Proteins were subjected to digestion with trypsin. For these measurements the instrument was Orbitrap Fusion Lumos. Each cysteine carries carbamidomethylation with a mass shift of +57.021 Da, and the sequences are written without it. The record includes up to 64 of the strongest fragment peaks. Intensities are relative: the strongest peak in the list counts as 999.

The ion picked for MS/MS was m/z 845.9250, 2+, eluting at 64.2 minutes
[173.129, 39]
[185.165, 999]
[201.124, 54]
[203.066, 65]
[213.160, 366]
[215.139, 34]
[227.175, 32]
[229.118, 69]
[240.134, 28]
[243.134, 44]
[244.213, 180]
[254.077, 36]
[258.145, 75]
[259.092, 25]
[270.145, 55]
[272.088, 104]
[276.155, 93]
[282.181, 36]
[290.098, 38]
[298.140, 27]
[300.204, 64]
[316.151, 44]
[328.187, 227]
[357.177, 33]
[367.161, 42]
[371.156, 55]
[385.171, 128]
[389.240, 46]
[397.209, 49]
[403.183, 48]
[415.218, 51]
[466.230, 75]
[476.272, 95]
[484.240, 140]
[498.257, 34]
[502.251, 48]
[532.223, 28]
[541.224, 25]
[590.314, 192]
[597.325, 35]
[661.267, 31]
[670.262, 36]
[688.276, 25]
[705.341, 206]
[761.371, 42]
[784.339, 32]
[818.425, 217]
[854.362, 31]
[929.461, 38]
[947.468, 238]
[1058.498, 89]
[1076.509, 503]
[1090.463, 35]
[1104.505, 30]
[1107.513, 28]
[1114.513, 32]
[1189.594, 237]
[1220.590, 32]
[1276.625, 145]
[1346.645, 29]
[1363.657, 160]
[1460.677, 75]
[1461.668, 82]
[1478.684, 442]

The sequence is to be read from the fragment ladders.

The 2+ precursor at m/z 845.9250 corresponds to a neutral mass of 1689.835 Da.

For the y series, read from the C-terminus and start from water plus a proton (19.018):
y2 276.155: +257.137 = maybe E + K, or R + T; order not shown
y3 389.240: +113.085 = L/I
y4 476.272: +87.032 = S
y5 590.314: +114.042 = N
y6 705.341: +115.027 = D
y7 818.425: +113.084 = L/I
y8 947.468: +129.043 = E
y9 1076.509: +129.041 = E
y10 1189.594: +113.085 = L/I
y11 1276.625: +87.031 = S
y12 1363.657: +87.032 = S
y13 1478.684: +115.027 = D
Mass difference, last y ion to MH+: 212.16 = maybe L/I + V; order not shown

With a proton (1.007) as the starting point, the b ladder from the N-terminus reads:
b2 213.160: +212.153 = maybe L/I + V; order not shown
b3 328.187: +115.027 = D
b4 415.218: +87.031 = S
b5 502.251: +87.033 = S

So far the sequence reads <212.153>DSSLEELDNSL<257.137>, with masses in place of the unread parts. L = Leu or Ile.

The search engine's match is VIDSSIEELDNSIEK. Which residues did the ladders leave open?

212.153 Da is VI, whose residues add up to 212.152.
257.137 Da is EK, whose residues add up to 257.138.
Whole peptide: calculated 1689.831 Da, measured 1689.835.

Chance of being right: 99%
Fragment assignments:
* 173.129 = internal SI-CO
* 185.165 = a2
* 201.124 = internal SI
* 203.066 = internal DS
* 213.160 = b2
* 215.139 = internal IE-CO
* 229.118 = internal ID
* 243.134 = internal IE
* 258.145 = y2-H2O
* 259.092 = internal EE
* 272.088 = internal DSS-H2O
* 276.155 = y2
* 290.098 = internal DSS
* 298.140 = internal IDS-H2O
* 316.151 = internal IDS
* 328.187 = b3
* 389.240 = y3
* 397.209 = b4-H2O
* 403.183 = internal IDSS
* 415.218 = b4
* 476.272 = y4
* 484.240 = b5-H2O
* 502.251 = b5
* 590.314 = y5
* 597.325 = b6-H2O
* 705.341 = y6
* 818.425 = y7
* 929.461 = y8-H2O
* 947.468 = y8
* 1058.498 = y9-H2O
* 1076.509 = y9
* 1189.594 = y10
* 1276.625 = y11
* 1363.657 = y12
* 1460.677 = y13-H2O
* 1461.668 = y13-NH3
* 1478.684 = y13